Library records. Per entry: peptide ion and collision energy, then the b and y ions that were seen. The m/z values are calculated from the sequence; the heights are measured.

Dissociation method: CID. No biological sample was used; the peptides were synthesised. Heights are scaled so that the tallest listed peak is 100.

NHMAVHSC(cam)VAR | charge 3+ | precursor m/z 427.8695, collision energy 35
173.116: 1 y3++
175.119: 3 y1+
246.156: 3 y2+
252.109: 37 b2+
253.131: 5 y4++
277.131: 1 b5++
345.224: 32 y3+
345.661: 32 b6++
365.177: 16 y6++
383.150: 7 b3+
389.177: 11 b7++
414.711: 8 y7++
450.229: 15 y8++
454.187: 4 b4+
469.192: 5 b8++
505.255: 23 y4+
515.750: 100 y9++
518.726: 2 b9++
553.255: 18 b5+
554.245: 8 b10++
584.279: 7 y10++
592.287: 39 y5+
690.314: 1 b6+
729.346: 4 y6+
777.346: 1 b7+
899.452: 1 y8+
1036.445: 1 b9+

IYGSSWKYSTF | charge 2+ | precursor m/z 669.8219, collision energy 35
267.134: 14 y2+
277.155: 29 b2+
323.166: 1 y5++
334.176: 9 b3+
354.166: 3 y3+
416.205: 1 y6++
421.208: 7 b4+
459.721: 1 y7++
493.243: 1 b8++
503.237: 1 y8++
508.240: 5 b5+
517.229: 6 y4+
531.748: 3 y9++
587.282: 8 b10++
613.280: 21 y10++
645.324: 21 y5+
694.320: 10 b6+
822.414: 12 b7+
831.404: 29 y6+
918.436: 25 y7+
985.478: 16 b8+
1005.468: 11 y8+
1062.489: 100 y9+
1072.510: 25 b9+
1173.557: 20 b10+
1225.552: 6 y10+

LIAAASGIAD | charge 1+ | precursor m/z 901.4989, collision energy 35
298.213: 1 b3+
318.166: 1 y3+
369.250: 2 b4+
375.187: 1 y4+
440.287: 6 b5+
462.219: 1 y5+
527.319: 9 b6+
533.257: 13 y6+
584.340: 23 b7+
604.294: 17 y7+
675.331: 19 y8+
697.424: 100 b8+
768.461: 97 b9+
788.415: 2 y9+